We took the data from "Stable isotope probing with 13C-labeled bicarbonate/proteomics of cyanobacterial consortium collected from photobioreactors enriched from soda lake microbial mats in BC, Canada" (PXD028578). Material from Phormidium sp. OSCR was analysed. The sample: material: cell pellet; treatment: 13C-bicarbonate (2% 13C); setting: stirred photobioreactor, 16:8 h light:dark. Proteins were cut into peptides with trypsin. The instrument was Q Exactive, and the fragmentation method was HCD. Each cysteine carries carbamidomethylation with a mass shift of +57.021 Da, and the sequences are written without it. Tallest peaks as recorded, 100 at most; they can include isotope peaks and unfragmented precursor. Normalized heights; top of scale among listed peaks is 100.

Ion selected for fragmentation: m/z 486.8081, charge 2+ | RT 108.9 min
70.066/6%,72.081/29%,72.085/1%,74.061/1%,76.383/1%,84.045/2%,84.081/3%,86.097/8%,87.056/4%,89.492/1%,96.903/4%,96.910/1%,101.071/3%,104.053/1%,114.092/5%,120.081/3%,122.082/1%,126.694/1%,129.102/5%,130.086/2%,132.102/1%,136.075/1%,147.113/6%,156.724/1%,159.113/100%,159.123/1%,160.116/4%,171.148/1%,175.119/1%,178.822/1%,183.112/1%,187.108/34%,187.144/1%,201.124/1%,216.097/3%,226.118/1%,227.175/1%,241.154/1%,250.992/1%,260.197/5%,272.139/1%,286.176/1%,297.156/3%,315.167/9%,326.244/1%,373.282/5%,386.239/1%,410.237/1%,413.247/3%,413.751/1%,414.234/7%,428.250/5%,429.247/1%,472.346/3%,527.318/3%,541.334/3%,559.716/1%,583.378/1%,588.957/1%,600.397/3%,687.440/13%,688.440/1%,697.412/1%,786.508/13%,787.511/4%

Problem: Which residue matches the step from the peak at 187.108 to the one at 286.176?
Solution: The gap is 99.068, which matches valine (V), residue mass 99.068.

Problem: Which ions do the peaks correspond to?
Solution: 72.081 imm. V, 84.045 imm. Q-NH3, 84.081 imm. K-NH3, 86.097 imm. L/I, 101.071 imm. Q, 129.102 y1-H2O, 130.086 y1-NH3, 147.113 y1, 159.113 a2, 160.116 a2 isotope, 187.108 b2, 216.097 internal SQ, 227.175 internal IL, 260.197 y2, 286.176 b3, 297.156 internal VSQ-H2O, 315.167 internal VSQ, 326.244 internal VIL, 373.282 y3, 414.234 internal VVSQ, 428.250 internal SQVI, 472.346 y4, 583.378 y5-NH3, 687.440 y6, 688.440 y6 isotope, 786.508 y7, 787.511 y7 isotope

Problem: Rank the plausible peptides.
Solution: SVVSQVILK (secure, 99%)

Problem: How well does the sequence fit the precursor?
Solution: Compared with the calculated m/z (486.8080), the error amounts to +0.1 ppm.